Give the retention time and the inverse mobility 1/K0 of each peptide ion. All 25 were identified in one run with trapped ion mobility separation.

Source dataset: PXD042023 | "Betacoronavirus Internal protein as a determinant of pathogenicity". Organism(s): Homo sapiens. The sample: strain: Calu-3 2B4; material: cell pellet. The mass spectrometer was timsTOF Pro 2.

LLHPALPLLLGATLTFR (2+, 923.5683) RT 52.9 min; 1/K0 = 1.199
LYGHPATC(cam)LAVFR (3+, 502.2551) RT 32.5 min; 1/K0 = 0.806
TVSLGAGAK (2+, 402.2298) RT 12.5 min; 1/K0 = 0.742
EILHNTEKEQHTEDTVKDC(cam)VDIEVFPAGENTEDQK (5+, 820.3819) RT 33.4 min; 1/K0 = 1.051
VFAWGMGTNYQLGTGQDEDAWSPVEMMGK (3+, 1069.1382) RT 52.5 min; 1/K0 = 1.048
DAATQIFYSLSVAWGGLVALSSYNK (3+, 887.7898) RT 58.5 min; 1/K0 = 1.127
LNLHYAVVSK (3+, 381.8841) RT 24.6 min; 1/K0 = 0.757
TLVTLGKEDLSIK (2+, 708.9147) RT 34.8 min; 1/K0 = 1.063
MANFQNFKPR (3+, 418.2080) RT 22.9 min; 1/K0 = 0.748
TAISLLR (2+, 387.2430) RT 28.3 min; 1/K0 = 0.760
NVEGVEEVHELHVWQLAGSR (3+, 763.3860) RT 38.3 min; 1/K0 = 1.005
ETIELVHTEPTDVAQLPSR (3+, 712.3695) RT 37.3 min; 1/K0 = 0.906
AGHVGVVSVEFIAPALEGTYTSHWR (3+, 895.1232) RT 45.7 min; 1/K0 = 1.156
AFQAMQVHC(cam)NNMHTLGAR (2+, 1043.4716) RT 24.0 min; 1/K0 = 1.234
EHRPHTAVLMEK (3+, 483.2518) RT 38.7 min; 1/K0 = 0.792
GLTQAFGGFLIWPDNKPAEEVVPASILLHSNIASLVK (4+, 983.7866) RT 55.5 min; 1/K0 = 1.210
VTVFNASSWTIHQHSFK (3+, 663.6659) RT 34.6 min; 1/K0 = 0.914
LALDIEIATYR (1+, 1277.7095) RT 43.6 min; 1/K0 = 1.541
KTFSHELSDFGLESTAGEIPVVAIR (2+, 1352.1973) RT 44.7 min; 1/K0 = 1.369
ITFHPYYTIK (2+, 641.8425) RT 31.7 min; 1/K0 = 0.970
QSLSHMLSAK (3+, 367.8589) RT 18.6 min; 1/K0 = 0.749
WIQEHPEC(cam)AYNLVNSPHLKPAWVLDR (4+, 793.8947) RT 41.0 min; 1/K0 = 0.973
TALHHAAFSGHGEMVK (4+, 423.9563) RT 13.1 min; 1/K0 = 0.784
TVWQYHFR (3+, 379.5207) RT 27.0 min; 1/K0 = 0.706
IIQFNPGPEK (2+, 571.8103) RT 27.2 min; 1/K0 = 0.878